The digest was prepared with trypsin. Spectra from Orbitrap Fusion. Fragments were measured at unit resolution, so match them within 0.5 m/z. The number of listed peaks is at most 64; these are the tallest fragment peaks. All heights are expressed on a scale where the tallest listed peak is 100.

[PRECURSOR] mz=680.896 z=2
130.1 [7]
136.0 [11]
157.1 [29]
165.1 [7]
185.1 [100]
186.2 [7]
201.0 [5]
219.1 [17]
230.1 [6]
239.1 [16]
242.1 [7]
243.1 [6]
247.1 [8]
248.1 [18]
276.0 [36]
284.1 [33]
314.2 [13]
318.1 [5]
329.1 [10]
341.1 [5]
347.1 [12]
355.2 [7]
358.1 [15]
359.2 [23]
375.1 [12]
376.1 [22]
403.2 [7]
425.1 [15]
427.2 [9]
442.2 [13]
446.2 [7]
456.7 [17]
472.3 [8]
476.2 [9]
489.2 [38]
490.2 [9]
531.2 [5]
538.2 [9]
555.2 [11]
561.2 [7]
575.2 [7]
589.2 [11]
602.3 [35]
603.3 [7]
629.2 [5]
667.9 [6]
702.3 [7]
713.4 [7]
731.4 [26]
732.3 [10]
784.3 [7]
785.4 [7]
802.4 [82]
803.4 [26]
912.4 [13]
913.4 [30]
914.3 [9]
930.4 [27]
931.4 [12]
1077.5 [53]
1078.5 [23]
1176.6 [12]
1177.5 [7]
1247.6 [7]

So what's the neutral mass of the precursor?
Subtract 1.00728 from the m/z and multiply the result by 2: 1359.777 Da.

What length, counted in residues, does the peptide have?
Length: 12 residues.

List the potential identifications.
1) IAVFQAEILQTK 0.99

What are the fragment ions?
130.1 -> y1-NH3, 157.1 -> a2, 185.1 -> b2, 230.1 -> y2-H2O, 248.1 -> y2, 284.1 -> b3, 358.1 -> y3-H2O, 359.2 -> y3-NH3, 376.1 -> y3, 403.2 -> a4, 456.7 -> y8-H2O^2+, 472.3 -> y4-NH3, 489.2 -> y4, 490.2 -> y4 iso1, 531.2 -> a5, 602.3 -> y5, 603.3 -> y5 iso1, 713.4 -> y6-H2O, 731.4 -> y6, 732.3 -> y6 iso1, 784.3 -> y7-H2O, 802.4 -> y7, 803.4 -> y7 iso1, 912.4 -> y8-H2O, 913.4 -> y8-NH3, 914.3 -> y8-NH3 iso1, 930.4 -> y8, 931.4 -> y8 iso1, 1077.5 -> y9, 1078.5 -> y9 iso1, 1176.6 -> y10, 1177.5 -> y10 iso1, 1247.6 -> y11

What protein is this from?
Uncharacterized protein (Tery_0600, Q118N0), residues 169 to 180.

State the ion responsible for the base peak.
For m/z 185.1, the assignment is b2: the first 2 residues (IA), charge 1+.

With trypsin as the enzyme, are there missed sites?
No missed cleavages.